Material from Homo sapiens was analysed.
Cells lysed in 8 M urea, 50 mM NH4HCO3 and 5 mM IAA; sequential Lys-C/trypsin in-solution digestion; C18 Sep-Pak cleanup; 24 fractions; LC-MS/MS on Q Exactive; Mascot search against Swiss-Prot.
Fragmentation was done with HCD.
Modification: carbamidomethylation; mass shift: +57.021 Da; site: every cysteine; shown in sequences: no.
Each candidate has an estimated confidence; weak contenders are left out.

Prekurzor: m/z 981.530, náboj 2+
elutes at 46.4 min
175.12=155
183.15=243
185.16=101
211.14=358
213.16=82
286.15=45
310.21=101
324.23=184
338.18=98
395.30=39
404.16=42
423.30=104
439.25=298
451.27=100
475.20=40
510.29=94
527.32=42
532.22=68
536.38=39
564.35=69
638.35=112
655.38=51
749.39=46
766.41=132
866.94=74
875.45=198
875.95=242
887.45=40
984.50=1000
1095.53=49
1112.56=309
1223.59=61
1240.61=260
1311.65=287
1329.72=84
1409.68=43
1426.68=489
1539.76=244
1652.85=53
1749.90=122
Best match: VLPLLDAQQPCYLLYR (confidence 0.99)
Intensity explained: 90%
Backbone bonds with an ion: 13 of 15
Species: Homo sapiens
Observed mass: 1961.045 Da
Order not fixed by the main ion series: V1-L2, C11-Y12
Annotation: {"175.12": "y_1", "338.18": "y_2", "451.27": "y_3", "564.35": "y_4", "887.45": "y_6", "984.50": "y_7", "1112.56": "y_8", "1240.61": "y_9", "1311.65": "y_10", "1426.68": "y_11", "1539.76": "y_12", "1652.85": "y_13", "1749.90": "y_14", "875.45": "y_14++", "213.16": "b_2", "310.21": "b_3", "423.30": "b_4", "536.38": "b_5", "1095.53": "y_8-NH3", "1223.59": "y_9-NH3", "866.94": "y_14-NH3++", "185.16": "a_2", "395.30": "a_4", "183.15": "internal-LP-CO", "211.14": "internal-LP", "324.23": "internal-LPL", "439.25": "internal-PLLD", "510.29": "internal-PLLDA", "638.35": "internal-PLLDAQ", "875.95": "y_14++ isotope"}